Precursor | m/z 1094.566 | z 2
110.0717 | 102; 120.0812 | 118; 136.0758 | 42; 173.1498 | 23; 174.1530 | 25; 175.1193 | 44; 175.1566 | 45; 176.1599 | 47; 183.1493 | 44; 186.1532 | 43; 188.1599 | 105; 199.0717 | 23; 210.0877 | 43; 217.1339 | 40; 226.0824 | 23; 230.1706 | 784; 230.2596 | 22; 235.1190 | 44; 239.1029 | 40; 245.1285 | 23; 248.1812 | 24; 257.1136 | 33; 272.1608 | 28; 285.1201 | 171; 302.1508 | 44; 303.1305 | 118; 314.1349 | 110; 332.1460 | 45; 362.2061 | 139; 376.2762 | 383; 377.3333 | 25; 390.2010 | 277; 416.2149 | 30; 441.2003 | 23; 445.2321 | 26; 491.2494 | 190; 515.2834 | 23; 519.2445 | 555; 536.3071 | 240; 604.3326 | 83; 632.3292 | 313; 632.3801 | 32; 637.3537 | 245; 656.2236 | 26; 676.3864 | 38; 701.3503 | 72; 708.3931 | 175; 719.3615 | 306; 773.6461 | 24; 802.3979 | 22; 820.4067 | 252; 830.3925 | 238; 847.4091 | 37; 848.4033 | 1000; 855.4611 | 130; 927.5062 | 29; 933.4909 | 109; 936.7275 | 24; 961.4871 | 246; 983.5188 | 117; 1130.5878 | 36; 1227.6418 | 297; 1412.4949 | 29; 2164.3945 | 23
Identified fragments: 120.0812 = immonium F, 217.1339 = internal PF-CO, 230.1706 = whole tag, 245.1285 = internal PF, 302.1508 = internal PFG, 362.2061 = a1, 376.2762 = y1, 390.2010 = b1, 491.2494 = a2, 519.2445 = b2, 536.3071 = y2, 604.3326 = a3, 632.3292 = b3, 637.3537 = y3, 701.3503 = b4-H2O, 708.3931 = y4, 719.3615 = b4, 820.4067 = a5, 830.3925 = b5-H2O, 848.4033 = b5, 855.4611 = y5, 933.4909 = a6, 961.4871 = b6, 983.5188 = y7, 1130.5878 = y8, 1227.6418 = y9
Sequence: [TMT6plex]-C[Carbamidomethyl]ELSEIPFGAFATC[Carbamidomethyl]K[TMT6plex]
Estimated confidence: almost certain, 99%
Formula: C92[13C]8H156N20[15N]2O28S2
Calculated mass: 2187.1110 Da
Matched intensity: 79%
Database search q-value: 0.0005
Protein match: E3 ubiquitin-protein ligase LRSAM1 (Lrsam1, Q80ZI6)
Protein positions: 39-53
Taxon: Mus musculus
Order not fixed by the main ion series: G9-A10

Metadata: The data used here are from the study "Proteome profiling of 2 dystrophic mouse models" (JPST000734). Species sampled: Mus musculus. Sample details: strain: C57BL/6 background; material: tibialis anterior muscle; health: mixed: healthy and Duchenne muscular dystrophy models; multiplexed genotypes: wild type, mdx, mdx52 (3 mice each); fraction: IEF fraction 47. Proteolysis: trypsin. Note that the data were acquired on Q Exactive with HCD fragmentation.